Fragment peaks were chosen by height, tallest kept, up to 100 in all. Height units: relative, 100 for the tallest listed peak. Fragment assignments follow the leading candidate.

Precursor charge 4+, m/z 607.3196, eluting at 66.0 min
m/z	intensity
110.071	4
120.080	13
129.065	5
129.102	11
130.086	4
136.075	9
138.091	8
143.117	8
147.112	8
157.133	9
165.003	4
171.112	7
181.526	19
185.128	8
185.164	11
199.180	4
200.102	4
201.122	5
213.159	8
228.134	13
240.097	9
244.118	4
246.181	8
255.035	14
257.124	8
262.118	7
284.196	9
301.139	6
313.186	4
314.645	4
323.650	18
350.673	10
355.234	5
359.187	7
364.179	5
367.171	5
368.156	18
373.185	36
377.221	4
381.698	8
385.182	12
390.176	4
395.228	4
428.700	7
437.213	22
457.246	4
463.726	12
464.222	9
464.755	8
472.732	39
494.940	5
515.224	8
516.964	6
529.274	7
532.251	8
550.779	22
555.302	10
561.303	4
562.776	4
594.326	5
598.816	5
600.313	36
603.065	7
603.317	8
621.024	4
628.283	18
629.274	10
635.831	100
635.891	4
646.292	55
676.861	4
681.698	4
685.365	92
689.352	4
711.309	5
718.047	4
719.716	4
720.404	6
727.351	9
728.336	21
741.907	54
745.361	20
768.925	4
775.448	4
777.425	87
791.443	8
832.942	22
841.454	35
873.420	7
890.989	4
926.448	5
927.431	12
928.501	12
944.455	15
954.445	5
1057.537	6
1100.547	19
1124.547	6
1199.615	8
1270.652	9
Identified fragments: y1 +K = 147.112, y2 +V = 246.181, y3 +M = 377.221, y6 +SKQ = 720.404, y7 +A = 791.443, y8 +H = 928.501, y8²⁺ = 464.755, y10 +GD = 1100.547, y10²⁺ = 550.779, y11 +V = 1199.615, y11²⁺ = 600.313, y12 +A = 1270.652, y12²⁺ = 635.831, y13²⁺ +V = 685.365, y13³⁺ = 457.246, y14²⁺ +L = 741.907, y14³⁺ = 494.940, y15²⁺ +A = 777.425, y16²⁺ +Q = 841.454, y16³⁺ = 561.303, y17²⁺ +V = 890.989, y17³⁺ = 594.326, b2 +QQ = 257.124, b3 +Q = 385.182, b4 +F = 532.251, b5 +N = 646.292, b6 +V = 745.361, b7 +Q = 873.420, b8 +A = 944.455, b9 +L = 1057.537, y1-H2O = 129.102, y1-NH3 = 130.086, y16-NH3²⁺ = 832.942, b2-NH3 = 240.097, b3-H2O = 367.171, b3-NH3 = 368.156, b4-NH3 = 515.224, b5-H2O = 628.283, b6-H2O = 727.351, b6-NH3 = 728.336, b8-H2O = 926.448, b8-NH3 = 927.431, parent-NH3⁴⁺ = 603.065, VA-CO internal = 143.117, AL-CO internal = 157.133, VA internal = 171.112, AL internal = 185.128, LV-CO internal = 185.164, QA internal = 200.102, LV internal = 213.159, VQ internal = 228.134, FN internal = 262.118, ALV internal = 284.196, QAL internal = 313.186, ALVA internal = 355.234, QFN internal = 390.176, Imm-H = 110.071, Imm-F = 120.080, parent-NH3⁴⁺ M+1 = 603.317
First choice: QQQFNVQALVAVGDHASKQMVK
Posterior probability: 0.99
Alternative assignments: -
PTMs: none
Chemical formula: C105H172N32O32S
Calculated mass: 2425.2536 Da
Bond coverage: 17 of 21
Source protein: Aspartate--tRNA ligase, cytoplasmic (DARS1, P14868)

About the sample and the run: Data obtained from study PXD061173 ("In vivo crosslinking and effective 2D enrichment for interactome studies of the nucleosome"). The origin of the sample is Homo sapiens. K562 cells crosslinked with 2 mM DSBSO, FASP LysC/trypsin digestion, DBCO magnetic bead affinity enrichment, SEC fractionation; Aurora 25 cm C18 nanoLC, Orbitrap Eclipse with FAIMS, positive-mode DDA Top10 with stepped HCD. Proteolysis: trypsin. Data were collected with HCD fragmentation on Orbitrap Eclipse.